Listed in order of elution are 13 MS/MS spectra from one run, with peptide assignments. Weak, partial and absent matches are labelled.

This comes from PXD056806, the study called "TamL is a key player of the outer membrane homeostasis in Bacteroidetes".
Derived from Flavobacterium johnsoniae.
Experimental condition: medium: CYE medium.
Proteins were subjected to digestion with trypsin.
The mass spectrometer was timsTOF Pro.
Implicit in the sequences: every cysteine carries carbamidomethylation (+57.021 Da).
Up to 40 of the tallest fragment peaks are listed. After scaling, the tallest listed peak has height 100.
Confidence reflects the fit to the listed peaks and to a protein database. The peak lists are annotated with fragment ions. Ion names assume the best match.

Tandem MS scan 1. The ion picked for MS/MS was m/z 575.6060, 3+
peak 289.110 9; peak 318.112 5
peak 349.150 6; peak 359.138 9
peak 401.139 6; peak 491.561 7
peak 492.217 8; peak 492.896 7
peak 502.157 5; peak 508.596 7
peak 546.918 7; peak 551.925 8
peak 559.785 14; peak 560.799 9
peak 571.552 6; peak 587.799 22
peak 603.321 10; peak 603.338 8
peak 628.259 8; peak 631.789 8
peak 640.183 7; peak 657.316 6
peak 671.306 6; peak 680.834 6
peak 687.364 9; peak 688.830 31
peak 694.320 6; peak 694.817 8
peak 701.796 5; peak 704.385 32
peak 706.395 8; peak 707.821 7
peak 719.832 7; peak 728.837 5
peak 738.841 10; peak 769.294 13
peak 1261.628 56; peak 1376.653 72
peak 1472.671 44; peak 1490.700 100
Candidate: no confident match

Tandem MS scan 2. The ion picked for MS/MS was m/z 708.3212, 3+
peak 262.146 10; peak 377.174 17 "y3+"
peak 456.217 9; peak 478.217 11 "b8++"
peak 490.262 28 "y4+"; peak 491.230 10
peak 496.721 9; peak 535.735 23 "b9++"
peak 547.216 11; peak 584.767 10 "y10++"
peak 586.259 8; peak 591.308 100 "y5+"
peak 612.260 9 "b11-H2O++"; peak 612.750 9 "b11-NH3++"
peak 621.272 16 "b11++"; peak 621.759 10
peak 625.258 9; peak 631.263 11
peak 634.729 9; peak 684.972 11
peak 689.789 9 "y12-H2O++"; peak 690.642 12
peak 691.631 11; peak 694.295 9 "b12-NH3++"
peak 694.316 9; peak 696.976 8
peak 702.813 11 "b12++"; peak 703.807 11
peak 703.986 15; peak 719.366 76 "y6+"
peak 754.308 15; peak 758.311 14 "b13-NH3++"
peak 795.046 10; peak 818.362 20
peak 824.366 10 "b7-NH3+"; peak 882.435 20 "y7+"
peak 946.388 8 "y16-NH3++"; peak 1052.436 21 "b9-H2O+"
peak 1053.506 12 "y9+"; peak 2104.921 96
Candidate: TLHNFNNNDGNYQTIDSR
Probability: 90%
Bonds covered: 7 of 17

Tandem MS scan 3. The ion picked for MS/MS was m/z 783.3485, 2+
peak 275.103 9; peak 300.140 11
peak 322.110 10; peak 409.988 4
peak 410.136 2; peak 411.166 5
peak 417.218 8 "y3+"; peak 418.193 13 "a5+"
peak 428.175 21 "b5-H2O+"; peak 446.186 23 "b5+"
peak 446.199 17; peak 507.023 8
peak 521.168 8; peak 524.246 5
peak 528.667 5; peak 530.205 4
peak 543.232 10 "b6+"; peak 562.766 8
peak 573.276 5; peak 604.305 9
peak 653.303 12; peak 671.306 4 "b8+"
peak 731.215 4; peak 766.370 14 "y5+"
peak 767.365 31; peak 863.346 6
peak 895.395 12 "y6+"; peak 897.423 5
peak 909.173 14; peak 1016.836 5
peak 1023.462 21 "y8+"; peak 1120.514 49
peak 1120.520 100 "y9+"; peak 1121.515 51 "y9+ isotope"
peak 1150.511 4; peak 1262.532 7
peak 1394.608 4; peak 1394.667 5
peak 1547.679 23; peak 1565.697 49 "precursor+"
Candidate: TASGQ(deam)PGAEYWQNR
Probability: 45%
Not ruled out: something else - 55%

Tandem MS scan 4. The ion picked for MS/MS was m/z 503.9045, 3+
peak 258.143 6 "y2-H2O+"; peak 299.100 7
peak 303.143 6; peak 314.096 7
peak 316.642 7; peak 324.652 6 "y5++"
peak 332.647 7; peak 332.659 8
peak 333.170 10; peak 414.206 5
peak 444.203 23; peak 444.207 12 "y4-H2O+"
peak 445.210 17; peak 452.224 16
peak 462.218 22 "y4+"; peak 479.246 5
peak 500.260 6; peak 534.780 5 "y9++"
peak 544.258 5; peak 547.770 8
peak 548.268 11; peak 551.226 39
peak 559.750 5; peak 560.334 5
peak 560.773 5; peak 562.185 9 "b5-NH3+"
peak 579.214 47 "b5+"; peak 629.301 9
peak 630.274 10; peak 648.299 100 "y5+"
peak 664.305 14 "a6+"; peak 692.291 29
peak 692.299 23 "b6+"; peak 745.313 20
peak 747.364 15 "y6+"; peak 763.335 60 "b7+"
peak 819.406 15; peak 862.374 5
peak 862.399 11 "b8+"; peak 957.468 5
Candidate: ET(-h2o)NDHIAVWEGEK
Probability: 40%
Not ruled out: ETND(-h2o)HIAVWEGEK - 25%; E(-h2o)TNDHIAVWEGEK - 20%
The fragments leave the site open.

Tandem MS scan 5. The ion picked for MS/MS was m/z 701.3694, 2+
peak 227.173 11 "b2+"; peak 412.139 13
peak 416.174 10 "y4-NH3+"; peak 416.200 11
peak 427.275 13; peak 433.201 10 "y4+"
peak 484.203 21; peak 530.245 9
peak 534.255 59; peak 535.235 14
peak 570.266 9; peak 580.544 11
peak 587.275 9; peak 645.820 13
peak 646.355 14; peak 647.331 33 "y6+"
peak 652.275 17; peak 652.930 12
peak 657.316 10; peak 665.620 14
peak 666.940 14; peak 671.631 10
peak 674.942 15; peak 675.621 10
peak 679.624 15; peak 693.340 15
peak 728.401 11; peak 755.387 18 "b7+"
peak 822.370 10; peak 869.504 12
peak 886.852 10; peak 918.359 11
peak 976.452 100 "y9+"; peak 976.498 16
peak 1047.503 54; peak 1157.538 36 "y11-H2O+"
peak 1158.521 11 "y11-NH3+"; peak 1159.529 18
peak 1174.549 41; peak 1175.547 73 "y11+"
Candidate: LLQADDVITNN(deam)GK
Probability: 85%
Not ruled out: LLQADDVITN(deam)NGK - 10%
The fragments leave the site open.
Bonds covered: 4 of 12

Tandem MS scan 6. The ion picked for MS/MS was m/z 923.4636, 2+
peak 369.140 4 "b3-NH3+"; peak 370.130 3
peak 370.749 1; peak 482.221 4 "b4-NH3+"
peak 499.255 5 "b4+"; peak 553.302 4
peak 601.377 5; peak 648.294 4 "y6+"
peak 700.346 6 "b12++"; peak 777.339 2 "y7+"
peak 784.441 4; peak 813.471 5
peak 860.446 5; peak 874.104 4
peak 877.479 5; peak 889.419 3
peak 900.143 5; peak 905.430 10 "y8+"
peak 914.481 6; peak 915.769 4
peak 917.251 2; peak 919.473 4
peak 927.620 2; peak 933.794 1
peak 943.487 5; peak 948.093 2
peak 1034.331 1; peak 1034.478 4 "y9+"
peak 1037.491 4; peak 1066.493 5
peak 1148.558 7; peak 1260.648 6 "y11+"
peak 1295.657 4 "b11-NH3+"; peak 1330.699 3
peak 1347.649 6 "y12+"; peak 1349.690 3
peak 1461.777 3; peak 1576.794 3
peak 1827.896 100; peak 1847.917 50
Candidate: QQEISLIEKENSENGK
Probability: 90%
Bonds covered: 7 of 15

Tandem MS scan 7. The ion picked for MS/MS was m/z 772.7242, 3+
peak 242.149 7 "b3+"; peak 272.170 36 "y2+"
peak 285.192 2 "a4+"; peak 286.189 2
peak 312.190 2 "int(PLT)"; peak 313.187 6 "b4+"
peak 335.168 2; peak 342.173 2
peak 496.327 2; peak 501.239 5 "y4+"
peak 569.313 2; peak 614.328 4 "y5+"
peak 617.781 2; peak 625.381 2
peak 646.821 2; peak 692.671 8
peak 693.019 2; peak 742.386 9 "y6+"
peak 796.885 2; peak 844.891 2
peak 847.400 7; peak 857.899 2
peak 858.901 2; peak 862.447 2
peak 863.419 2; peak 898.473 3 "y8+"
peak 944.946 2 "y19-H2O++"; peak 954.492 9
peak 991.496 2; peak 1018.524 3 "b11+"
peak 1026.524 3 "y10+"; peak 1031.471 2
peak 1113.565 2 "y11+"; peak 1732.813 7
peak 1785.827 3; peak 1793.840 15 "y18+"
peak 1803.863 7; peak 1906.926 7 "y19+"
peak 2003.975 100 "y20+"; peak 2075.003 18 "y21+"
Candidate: AGIAPLTTDGVNASAGGVQINDPR and a sodium ion in place of a proton (+21.982 Da), position not fixed by the fragments
Probability: 90%

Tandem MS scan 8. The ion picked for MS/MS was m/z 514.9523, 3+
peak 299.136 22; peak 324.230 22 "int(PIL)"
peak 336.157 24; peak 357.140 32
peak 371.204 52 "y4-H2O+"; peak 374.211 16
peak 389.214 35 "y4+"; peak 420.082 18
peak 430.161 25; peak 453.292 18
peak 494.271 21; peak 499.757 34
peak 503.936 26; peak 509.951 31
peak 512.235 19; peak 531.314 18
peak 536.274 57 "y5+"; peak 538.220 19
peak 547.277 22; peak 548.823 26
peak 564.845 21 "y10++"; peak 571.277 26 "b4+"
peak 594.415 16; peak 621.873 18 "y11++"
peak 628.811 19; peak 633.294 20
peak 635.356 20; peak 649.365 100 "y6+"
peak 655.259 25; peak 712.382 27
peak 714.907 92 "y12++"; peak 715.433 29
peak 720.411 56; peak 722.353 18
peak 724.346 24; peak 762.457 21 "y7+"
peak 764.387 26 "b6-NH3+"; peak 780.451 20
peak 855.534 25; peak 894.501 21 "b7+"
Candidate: NWNRPILIFQGGK
Probability: 90%
Bonds covered: 8 of 12

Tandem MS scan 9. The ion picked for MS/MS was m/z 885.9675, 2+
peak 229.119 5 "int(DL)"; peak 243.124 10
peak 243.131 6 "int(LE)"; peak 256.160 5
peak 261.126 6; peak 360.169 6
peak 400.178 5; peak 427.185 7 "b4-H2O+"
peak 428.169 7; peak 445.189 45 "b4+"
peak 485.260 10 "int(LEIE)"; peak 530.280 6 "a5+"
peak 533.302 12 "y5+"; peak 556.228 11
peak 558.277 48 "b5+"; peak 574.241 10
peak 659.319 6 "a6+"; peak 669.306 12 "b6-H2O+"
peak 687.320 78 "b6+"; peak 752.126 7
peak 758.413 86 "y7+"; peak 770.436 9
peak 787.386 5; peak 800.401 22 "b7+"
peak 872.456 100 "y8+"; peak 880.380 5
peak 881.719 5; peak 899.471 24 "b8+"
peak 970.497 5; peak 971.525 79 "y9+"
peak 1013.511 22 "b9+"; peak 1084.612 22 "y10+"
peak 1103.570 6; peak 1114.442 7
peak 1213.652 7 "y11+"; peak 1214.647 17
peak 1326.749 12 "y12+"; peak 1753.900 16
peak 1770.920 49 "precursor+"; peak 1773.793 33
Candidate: SDLEIEIVNPQGTTVR
Probability: 90%
Bonds covered: 7 of 15

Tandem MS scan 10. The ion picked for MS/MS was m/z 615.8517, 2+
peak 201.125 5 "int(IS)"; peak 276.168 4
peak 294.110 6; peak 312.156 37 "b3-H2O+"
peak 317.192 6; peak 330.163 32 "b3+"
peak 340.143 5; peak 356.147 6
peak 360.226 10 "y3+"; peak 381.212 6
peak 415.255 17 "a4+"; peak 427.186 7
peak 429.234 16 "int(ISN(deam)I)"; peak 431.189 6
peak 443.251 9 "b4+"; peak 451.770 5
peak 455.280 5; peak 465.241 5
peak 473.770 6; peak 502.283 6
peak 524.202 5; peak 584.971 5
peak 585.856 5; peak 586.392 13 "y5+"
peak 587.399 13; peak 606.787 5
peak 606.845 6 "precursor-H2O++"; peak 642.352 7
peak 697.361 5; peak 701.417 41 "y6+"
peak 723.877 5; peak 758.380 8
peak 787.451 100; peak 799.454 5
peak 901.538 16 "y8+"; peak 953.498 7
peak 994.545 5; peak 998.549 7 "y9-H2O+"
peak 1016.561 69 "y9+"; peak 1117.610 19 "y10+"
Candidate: LTDISN(deam)IINVK
Probability: 99%
Bonds covered: 7 of 10

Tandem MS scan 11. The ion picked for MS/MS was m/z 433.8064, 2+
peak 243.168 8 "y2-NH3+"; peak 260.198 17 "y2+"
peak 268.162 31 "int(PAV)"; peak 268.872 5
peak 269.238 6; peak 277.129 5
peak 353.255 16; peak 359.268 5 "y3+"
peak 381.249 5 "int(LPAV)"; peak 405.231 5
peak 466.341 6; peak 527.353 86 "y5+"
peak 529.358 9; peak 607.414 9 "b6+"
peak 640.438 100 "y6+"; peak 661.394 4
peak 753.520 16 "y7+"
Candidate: LILPAVLK
Probability: 98%
Bonds covered: 5 of 7

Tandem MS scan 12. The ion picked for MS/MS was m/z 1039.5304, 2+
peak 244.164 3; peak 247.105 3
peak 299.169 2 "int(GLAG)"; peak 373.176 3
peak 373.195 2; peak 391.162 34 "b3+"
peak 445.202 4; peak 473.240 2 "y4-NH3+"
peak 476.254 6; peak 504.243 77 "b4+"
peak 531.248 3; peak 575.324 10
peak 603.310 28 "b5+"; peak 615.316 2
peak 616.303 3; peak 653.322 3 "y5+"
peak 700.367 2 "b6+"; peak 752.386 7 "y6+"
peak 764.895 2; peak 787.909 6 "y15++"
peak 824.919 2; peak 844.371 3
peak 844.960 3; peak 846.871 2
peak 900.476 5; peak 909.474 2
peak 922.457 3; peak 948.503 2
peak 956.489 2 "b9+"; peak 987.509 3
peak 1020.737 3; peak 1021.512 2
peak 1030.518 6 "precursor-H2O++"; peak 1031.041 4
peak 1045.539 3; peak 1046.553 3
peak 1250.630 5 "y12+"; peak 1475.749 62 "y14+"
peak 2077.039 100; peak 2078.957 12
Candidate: DFQIVPQAGLAGEVYQTNK
Probability: 90%
Bonds covered: 8 of 18

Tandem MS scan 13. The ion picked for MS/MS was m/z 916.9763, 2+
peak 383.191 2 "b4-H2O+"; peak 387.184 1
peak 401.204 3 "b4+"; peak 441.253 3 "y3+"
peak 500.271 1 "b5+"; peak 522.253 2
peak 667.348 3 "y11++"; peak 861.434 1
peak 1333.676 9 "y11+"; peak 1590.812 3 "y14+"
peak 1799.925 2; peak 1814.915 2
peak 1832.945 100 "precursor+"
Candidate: LESAVPVEVYSPVFFK + a sodium ion in place of a proton (+21.982 Da) (site open)
Probability: 40%
Not ruled out: something else - 60%